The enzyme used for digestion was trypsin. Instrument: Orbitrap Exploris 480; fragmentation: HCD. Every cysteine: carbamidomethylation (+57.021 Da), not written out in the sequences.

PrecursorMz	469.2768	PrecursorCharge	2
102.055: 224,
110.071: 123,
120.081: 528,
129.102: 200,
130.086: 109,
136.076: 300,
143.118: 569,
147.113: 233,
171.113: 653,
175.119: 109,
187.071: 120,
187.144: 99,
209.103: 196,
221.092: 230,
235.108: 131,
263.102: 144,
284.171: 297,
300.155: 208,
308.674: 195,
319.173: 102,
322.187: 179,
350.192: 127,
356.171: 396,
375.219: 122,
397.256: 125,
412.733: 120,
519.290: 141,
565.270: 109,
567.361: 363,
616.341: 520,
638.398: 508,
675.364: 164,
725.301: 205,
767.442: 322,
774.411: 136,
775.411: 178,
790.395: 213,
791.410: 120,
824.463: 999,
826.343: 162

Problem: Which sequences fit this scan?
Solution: LGEAGLLHK (0.99)

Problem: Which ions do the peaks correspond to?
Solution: 824.463 [y(8)], 171.113 [b(2)], 143.118 [a(2)], 638.398 [y(6)], 567.361 [y(5)], 767.442 [y(7)], 284.171 [y(2)], 147.113 [y(1)], 102.055 [immonium E], 300.155 [b(3)], 129.102 [y(1)-H2O], 397.256 [y(3)], 110.071 [immonium H], 375.219 [y(7)-H2O++], 187.071 [internal-GE], 412.733 [y(8)++], 130.086 [y(1)-NH3]
Likely also present: YGTPSIGSR (2+, m/z 469.24): 175.119 [y(1)], 221.092 [b(2)], 319.173 [y(3)], 519.290 [y(5)], 616.341 [y(6)], 774.411 [y(8)]